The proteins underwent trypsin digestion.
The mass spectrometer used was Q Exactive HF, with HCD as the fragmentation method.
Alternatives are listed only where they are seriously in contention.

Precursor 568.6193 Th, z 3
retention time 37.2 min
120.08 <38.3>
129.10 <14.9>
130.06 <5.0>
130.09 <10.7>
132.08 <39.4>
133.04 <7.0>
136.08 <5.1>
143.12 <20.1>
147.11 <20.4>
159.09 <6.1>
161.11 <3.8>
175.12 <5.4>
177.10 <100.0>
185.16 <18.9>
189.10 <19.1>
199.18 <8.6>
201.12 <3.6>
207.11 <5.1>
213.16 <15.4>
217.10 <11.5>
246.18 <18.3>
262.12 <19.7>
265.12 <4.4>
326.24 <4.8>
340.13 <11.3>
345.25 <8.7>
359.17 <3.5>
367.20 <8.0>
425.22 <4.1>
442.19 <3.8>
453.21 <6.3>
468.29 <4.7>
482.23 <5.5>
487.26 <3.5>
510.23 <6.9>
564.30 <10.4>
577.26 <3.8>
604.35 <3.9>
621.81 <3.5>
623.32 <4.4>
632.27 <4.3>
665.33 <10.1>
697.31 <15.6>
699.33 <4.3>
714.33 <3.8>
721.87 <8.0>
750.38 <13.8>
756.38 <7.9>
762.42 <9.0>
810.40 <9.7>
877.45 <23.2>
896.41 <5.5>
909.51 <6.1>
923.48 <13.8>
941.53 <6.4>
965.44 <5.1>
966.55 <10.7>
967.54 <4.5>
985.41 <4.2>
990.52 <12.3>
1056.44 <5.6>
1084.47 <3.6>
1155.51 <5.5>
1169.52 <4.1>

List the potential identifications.
[Carbamidomethyl]-FGISDHIDSAC[Carbamidomethyl]VVVK (fairly confident)

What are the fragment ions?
{"120.08": "imm F", "129.10": "y(1)-H2O", "130.09": "y(1)-NH3", "133.04": "imm C(cam)", "147.11": "y(1)", "177.10": "a(1)", "201.12": "int IS", "246.18": "y(2)", "262.12": "b(2)", "340.13": "int SDH", "345.25": "y(3)", "359.17": "int C[Carbamidomethyl]VV", "453.21": "int ISDH", "564.30": "y(10)(2+)", "577.26": "b(5)", "604.35": "y(5)", "621.81": "y(11)(2+)", "665.33": "y(12)(2+)", "714.33": "b(6)", "721.87": "y(13)(2+)", "750.38": "y(14)(2+)", "762.42": "y(7)", "877.45": "y(8)", "990.52": "y(9)"}

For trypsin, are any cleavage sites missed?
Missed cleavages: none.